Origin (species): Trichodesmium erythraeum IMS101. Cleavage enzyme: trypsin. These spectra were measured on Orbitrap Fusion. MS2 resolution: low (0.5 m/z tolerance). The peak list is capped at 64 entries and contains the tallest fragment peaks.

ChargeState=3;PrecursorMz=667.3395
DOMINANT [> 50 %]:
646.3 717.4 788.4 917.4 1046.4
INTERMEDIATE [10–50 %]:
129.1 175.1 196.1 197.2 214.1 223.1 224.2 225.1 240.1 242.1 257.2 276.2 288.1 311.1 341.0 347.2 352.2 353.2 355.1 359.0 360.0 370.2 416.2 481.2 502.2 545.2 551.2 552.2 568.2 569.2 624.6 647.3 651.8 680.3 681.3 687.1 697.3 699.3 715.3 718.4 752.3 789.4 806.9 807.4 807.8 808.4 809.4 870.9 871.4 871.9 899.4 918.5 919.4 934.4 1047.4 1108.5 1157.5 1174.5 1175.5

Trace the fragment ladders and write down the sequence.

Precursor: m/z 667.3395; charge: 3+; neutral mass: 1998.997 Da.

Starting from water plus a proton (19.018), the y series reads from the C-terminus:
y1 175.1: +156.1 = R
y2 288.1: +113.0 = L/I
y3 416.2: +128.1 = K/Q
y4 545.2: +129.0 = E
y5 646.3: +101.1 = T
y6 717.4: +71.1 = A
y7 788.4: +71.0 = A
y8 917.4: +129.0 = E
y9 1046.4: +129.0 = E
y10 1174.5: +128.1 = K/Q
Delta (MH+ - last y): 825.5 = an unread stretch

b series, N-terminal end first, starting from the mass of a proton (1.007):
b2 242.1: +241.1 = a gap that fits K/Q + L/I (order open)
b3 370.2: +128.1 = K/Q
b5 569.2: +199.0 = a gap that fits A + K/Q (order open)

b 569.2 plus y 1174.5 differs from the neutral mass plus two protons by 257.3 = a gap that fits A + W, or C(+57.02) + P, or E + K/Q, or R + T (order open)

That gives <gap 241.1>(K/Q)<gap 199.0><gap 257.3>(K/Q)EEAATE(K/Q)LR; these steps do not settle the rest. Leu and Ile weigh the same, so both are written L.

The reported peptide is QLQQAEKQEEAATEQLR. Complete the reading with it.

Gap 241.1 -> QL (241.143)
Gap 199.0 -> QA (199.096)
Gap 257.3 -> EK (257.138)
Calculated mass 1998.997 Da; observed 1998.997 Da.

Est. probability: 99%
Matched peaks: [(175.1, "y(1)"), (214.1, "a(2)"), (224.2, "b(2)-H2O"), (225.1, "b(2)-NH3"), (242.1, "b(2)"), (288.1, "y(2)"), (352.2, "b(3)-H2O"), (353.2, "b(3)-NH3"), (370.2, "b(3)"), (416.2, "y(3)"), (481.2, "b(4)-NH3"), (545.2, "y(4)"), (551.2, "b(5)-H2O"), (552.2, "b(5)-NH3"), (569.2, "b(5)"), (646.3, "y(5)"), (647.3, "y(5)+i"), (651.8, "y(11)^2"), (680.3, "b(6)-H2O"), (699.3, "y(6)-H2O"), (717.4, "y(6)"), (718.4, "y(6)+i"), (752.3, "y(13)^2"), (788.4, "y(7)"), (789.4, "y(7)+i"), (806.9, "y(14)-H2O^2"), (809.4, "b(7)-NH3"), (899.4, "y(8)-H2O"), (917.4, "y(8)"), (918.5, "y(8)+i"), (1046.4, "y(9)"), (1047.4, "y(9)+i"), (1157.5, "y(10)-NH3"), (1174.5, "y(10)"), (1175.5, "y(10)+i")]